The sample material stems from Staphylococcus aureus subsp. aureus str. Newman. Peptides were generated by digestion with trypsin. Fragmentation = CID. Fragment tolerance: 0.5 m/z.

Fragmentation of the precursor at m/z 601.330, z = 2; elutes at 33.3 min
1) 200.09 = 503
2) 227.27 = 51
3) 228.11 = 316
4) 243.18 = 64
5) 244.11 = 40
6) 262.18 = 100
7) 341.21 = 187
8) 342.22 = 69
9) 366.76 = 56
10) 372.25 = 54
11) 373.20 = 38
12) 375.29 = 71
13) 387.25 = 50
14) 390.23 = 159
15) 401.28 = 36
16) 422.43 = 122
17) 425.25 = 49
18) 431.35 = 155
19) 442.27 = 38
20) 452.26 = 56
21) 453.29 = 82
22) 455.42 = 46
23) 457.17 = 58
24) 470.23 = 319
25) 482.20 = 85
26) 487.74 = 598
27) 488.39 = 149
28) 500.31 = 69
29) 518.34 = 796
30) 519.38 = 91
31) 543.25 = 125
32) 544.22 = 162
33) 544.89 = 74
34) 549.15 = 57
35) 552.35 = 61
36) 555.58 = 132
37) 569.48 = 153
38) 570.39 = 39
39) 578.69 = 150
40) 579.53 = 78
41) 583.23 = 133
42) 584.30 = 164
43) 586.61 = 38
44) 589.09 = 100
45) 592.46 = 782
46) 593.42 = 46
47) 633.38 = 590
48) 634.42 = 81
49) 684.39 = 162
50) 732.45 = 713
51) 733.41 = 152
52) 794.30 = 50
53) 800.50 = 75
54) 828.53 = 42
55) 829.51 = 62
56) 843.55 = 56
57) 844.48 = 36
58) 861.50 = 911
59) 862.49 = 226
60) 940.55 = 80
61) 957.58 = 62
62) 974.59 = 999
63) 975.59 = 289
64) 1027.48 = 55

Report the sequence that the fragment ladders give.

Neutral precursor mass: 1200.645 Da, from m/z 601.330 at charge 2+.

In the y series, reading runs from the C-terminus and begins at water plus a proton (19.018):
y2 262.18: +243.16 = a gap consistent with D + K/Q, or E + N, or G + W, or R + S
y3 390.23: +128.05 = K/Q
y4 518.34: +128.11 = K/Q
y5 633.38: +115.04 = D
y6 732.45: +99.07 = V
y7 861.50: +129.05 = E
y8 974.59: +113.09 = L/I
How far from the last y ion to MH+? 227.06 = a gap consistent with A + R, or K/Q + V, or L/I + N

b ions, from the N-terminus, starting at a proton (1.007):
b2 228.11: +227.10 = a gap consistent with A + R, or K/Q + V, or L/I + N
b3 341.21: +113.10 = L/I
b4 470.23: +129.02 = E
b5 569.48: +99.25 = V
b6 684.39: +114.91 = D
b8 940.55: +256.16 = maybe K/Q + K/Q
b9 1027.48: +86.93 = S
Delta (MH+ - H2O - last b): 156.16 = R

That gives [227.10 Da]LEVD(K/Q)(K/Q)SR; these steps do not settle the rest. L is written for L/I.

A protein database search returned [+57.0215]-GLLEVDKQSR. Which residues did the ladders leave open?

Gap 227.10 -> [+57.0215]-GL (227.127)
Peptide mass: 1200.646 Da (calculated).

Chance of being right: 85%
Interpreted peaks: 974.59 = y8 | 861.50 = y7 | 518.34 = y4 | 592.46 = parent-H2O++ | 732.45 = y6 | 487.74 = y8++ | 633.38 = y5 | 200.09 = a2 | 470.23 = b4 | 228.11 = b2 | 975.59 = y8 isotope | 862.49 = y7 isotope | 341.21 = b3 | 684.39 = b6 | 390.23 = y3 | 431.35 = y7++ | 569.48 = b5 | 733.41 = y6 isotope | 422.43 = y7-H2O++ | 262.18 = y2 | 519.38 = y4 isotope | 453.29 = b4-NH3 | 634.42 = y5 isotope | 940.55 = b8 | 500.31 = y4-H2O | 957.58 = y8-NH3 | 366.76 = y6++ | 452.26 = b4-H2O | 843.55 = y7-H2O | 1027.48 = b9 | 372.25 = y3-H2O | 570.39 = b5 isotope | 442.27 = a4